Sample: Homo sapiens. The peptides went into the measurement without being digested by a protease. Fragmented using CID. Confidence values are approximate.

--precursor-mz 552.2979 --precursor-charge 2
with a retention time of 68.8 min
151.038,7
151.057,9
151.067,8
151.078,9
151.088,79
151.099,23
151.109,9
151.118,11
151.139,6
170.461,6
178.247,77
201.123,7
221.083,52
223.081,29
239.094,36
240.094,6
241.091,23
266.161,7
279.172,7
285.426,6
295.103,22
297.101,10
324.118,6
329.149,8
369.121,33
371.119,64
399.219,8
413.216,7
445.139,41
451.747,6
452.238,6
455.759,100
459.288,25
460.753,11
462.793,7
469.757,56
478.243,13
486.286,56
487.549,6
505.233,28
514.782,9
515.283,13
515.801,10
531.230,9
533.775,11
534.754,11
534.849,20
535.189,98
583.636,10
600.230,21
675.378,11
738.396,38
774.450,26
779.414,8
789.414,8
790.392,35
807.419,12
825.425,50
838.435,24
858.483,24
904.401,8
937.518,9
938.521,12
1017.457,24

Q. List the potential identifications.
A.
- HKPDFISLF (99%)

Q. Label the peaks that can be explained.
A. [(279.172, "y2 +LF"), (838.435, "y7"), (266.161, "b2 +HK"), (478.243, "b4 +PD"), (738.396, "b6 +FI"), (825.425, "b7 +S"), (413.216, "b7²⁺"), (938.521, "b8 +L"), (469.757, "b8²⁺"), (807.419, "b7-H2O"), (460.753, "b8-H2O²⁺")]